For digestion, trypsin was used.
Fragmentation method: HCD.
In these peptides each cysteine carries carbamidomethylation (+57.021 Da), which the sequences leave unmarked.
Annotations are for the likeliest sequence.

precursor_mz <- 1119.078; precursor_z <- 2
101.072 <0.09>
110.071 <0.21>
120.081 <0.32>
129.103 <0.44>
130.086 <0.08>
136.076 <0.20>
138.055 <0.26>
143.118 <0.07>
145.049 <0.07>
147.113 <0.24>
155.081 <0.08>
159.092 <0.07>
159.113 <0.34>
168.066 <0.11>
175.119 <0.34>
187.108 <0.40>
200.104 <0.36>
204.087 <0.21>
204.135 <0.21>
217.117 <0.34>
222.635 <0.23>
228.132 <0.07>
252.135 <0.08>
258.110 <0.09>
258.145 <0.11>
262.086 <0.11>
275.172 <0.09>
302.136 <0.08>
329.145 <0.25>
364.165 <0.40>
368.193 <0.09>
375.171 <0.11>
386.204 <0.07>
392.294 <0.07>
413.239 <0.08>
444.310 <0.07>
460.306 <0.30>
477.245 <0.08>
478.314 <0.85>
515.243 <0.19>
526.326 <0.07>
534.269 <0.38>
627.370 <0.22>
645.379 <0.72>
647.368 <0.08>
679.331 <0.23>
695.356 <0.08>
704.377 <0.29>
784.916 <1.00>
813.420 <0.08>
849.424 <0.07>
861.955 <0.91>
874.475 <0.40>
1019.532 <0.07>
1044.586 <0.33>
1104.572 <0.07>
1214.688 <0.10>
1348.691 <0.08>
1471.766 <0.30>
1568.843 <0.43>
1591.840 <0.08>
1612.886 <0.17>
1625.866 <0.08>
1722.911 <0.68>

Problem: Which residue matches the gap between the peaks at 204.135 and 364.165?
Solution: It works out to 160.030, which fits cysteine (C) with carbamidomethylation (residue mass 160.031).

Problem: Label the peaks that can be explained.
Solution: {"Imm-Q": 101.072, "y1-H2O": 129.103, "y1-NH3": 130.086, "y1": 147.113, "internal-PG": 155.081, "a2": 159.113, "b2": 187.108, "internal-AQ": 200.104, "y2": 204.135, "internal-GLG": 228.132, "internal-PGP": 252.135, "internal-QE": 258.110, "b3": 258.145, "internal-AQE": 329.145, "y3": 364.165, "b4-H2O": 368.193, "b4": 386.204, "y4": 477.245, "b5": 515.243, "y5": 534.269, "y7": 704.377, "y16 2+": 784.916, "y17 2+": 813.420, "y18 2+": 861.955, "y9": 874.475, "y11": 1044.586, "y13": 1214.688, "y15": 1471.766, "y16": 1568.843, "y17": 1625.866, "y18": 1722.911}

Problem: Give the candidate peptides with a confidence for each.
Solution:
1) SVAQEPGPPCGLGLGLGLGLCGK 99%